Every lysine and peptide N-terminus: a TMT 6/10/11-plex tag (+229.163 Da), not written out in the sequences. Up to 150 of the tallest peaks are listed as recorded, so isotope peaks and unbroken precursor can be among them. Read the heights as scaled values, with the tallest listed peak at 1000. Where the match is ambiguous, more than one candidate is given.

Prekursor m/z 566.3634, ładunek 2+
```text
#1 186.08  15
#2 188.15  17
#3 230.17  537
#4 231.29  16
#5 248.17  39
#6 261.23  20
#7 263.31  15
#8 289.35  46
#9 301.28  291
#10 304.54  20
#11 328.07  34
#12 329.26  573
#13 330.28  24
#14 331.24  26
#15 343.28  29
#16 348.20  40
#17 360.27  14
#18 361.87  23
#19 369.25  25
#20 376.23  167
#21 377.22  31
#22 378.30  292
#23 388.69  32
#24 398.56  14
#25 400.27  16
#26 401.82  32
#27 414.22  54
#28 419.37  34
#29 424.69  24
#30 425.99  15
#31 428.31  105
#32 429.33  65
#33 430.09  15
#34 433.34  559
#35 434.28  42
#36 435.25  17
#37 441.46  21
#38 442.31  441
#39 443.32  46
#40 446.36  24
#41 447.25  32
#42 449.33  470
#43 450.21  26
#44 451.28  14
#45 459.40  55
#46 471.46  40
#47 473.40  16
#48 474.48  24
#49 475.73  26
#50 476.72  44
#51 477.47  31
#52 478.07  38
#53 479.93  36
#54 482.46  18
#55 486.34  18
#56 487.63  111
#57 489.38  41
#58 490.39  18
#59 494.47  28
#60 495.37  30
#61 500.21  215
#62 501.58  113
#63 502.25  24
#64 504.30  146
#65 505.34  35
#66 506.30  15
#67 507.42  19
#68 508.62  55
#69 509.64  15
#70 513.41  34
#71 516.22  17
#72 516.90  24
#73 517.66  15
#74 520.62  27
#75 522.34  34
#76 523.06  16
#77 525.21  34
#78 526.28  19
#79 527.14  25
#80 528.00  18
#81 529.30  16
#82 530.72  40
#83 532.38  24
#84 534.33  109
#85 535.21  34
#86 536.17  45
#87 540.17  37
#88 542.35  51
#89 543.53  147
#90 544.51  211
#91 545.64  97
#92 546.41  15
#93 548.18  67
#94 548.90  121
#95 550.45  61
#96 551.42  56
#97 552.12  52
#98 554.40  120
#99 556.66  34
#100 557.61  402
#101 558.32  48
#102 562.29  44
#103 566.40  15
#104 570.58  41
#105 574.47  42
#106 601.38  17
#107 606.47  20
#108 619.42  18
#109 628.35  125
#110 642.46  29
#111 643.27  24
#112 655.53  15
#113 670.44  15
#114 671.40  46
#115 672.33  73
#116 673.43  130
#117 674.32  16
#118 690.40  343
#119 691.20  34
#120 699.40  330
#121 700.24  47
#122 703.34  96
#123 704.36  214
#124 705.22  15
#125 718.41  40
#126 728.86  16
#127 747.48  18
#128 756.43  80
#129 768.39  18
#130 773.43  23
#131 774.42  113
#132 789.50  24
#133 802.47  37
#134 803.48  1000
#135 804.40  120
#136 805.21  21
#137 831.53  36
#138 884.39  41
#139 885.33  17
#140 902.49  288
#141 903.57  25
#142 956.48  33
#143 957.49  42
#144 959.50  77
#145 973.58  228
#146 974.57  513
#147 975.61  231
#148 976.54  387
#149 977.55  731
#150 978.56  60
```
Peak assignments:
ion	m/z
a1	301.28
b1	329.26
y1	376.23
y1 13C	377.22
a2	414.22
y2	433.34
y2 13C	434.28
b2	442.31
b2 13C	443.32
y3	504.30
y3 13C	505.34
prec-H2O^2+	557.61
b4	628.35
y5-H2O	672.33
y5-NH3	673.43
y5-NH3 13C	674.32
y5	690.40
b5	699.40
b5 13C	700.24
b6	756.43
y6	803.48
y6 13C	804.40
Best match: VLDAAGK (confidence 0.95)
Modified residues: only the fixed ones
Matched intensity: 37%
Cleavages seen: 5 of 6
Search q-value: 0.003
From protein: Dihydropyrimidinase (DPYS, Q14117)
Position in protein: 51-57
Protein's organism: Homo sapiens
Measured neutral mass: 1130.712 Da

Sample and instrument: Source organism: Homo sapiens. The proteins underwent trypsin digestion. MS instrument: Orbitrap Fusion Lumos | fragmentation: CID. MS2 resolution: low (0.5 m/z tolerance).